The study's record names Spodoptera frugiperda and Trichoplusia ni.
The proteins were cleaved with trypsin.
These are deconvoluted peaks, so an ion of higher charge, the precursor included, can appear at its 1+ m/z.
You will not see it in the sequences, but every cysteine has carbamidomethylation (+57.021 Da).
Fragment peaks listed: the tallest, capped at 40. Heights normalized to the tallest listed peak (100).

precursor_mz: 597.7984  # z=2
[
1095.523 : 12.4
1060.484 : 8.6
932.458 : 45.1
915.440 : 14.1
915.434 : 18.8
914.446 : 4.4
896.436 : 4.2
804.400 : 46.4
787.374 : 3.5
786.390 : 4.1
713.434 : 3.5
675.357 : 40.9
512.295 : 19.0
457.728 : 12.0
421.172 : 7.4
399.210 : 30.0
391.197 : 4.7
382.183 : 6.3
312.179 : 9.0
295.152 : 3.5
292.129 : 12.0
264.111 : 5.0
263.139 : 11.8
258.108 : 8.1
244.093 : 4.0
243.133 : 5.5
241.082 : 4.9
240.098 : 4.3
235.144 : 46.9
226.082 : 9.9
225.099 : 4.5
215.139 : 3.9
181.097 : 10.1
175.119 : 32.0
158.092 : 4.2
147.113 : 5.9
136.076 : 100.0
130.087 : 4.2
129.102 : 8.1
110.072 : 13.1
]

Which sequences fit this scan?
VYQEYISHR
Reliability: 0.99

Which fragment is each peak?
175.119 (y(1)), 312.179 (y(2)), 399.210 (y(3)), 512.295 (y(4)), 675.357 (y(5)), 804.400 (y(6)), 932.458 (y(7)), 1095.523 (y(8)), 263.139 (b(2)), 391.197 (b(3)), 158.092 (y(1)-NH3), 295.152 (y(2)-NH3), 382.183 (y(3)-NH3), 786.390 (y(6)-H2O), 787.374 (y(6)-NH3), 914.446 (y(7)-H2O), 915.434 (y(7)-NH3), 457.728 (y(7)-H2O(2+)), 235.144 (a(2)), 225.099 (SH internal), 240.098 (QE-H2O internal), 258.108 (QE internal), 292.129 (YQ internal), 421.172 (YQE internal), 110.072 (immonium H), 136.076 (immonium Y)

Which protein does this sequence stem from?
DNA/RNA-binding protein KIN17 (LOC118278526, A0A2H1VG81, Spodoptera frugiperda), residues 95 to 103; number of other genes with the same peptide: 1.

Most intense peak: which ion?
m/z 136.076 is labelled immonium Y, which refers to the immonium ion of tyrosine.

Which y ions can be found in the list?
y1, y2, y3, y4, y5, y6, y7 and y8.

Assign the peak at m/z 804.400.
The peak at m/z 804.400 is y(6): the last 6 residues (EYISHR), charge 1+.